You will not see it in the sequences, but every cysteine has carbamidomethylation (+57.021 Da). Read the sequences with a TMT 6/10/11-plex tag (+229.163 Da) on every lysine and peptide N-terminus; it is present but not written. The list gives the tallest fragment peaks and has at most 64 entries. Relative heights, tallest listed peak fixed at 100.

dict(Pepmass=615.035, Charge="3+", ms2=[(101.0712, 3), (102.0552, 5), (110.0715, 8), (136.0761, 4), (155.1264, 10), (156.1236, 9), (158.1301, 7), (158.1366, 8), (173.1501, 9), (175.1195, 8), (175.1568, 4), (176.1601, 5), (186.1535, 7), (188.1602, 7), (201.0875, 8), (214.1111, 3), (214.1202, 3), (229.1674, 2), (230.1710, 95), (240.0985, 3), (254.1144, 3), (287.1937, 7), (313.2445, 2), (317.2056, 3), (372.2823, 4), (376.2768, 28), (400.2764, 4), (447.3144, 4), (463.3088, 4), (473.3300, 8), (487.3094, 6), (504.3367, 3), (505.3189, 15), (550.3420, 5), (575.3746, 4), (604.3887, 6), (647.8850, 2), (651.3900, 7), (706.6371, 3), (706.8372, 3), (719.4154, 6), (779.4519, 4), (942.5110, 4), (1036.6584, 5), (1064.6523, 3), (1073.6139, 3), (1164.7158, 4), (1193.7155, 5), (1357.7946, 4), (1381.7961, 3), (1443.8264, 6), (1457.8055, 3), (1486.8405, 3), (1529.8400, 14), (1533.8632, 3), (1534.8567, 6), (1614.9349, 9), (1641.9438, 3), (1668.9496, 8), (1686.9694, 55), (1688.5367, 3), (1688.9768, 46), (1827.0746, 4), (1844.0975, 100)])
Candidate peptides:
1) GLSGKYQTSSK 0.90
Modifications: only the fixed ones | Elemental formula: C73[13C]12H142N17[15N]3O24 | Theoretical neutral mass: 1842.0819 Da | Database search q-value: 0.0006 | Protein match: Transmembrane protein 87A (TMEM87A, Q8NBN3) | Protein positions: 113-123 | Species: Homo sapiens | Precursor neutral mass: 1842.083 Da | Stretches of unproven order: G4-K5
Peak labels: intact tag = 230.1710; y1 = 376.2768; y4 = 651.3900; b1 = 287.1937; b3 = 487.3094; y9 = 1443.8264; y3 = 550.3420; a6 = 1036.6584; b2 = 400.2764; y5 = 779.4519; a2 = 372.2823; immonium Y = 136.0761; y6 = 942.5110; y2 = 463.3088; b6 = 1064.6523; immonium Q = 101.0712

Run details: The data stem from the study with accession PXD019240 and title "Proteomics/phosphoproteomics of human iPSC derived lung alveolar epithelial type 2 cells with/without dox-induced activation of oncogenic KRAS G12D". Source organism: Homo sapiens. The proteins had been digested by trypsin. The mass spectrometer was Q Exactive HF-X. Charge deconvolution was applied to those fragments whose charge was readable.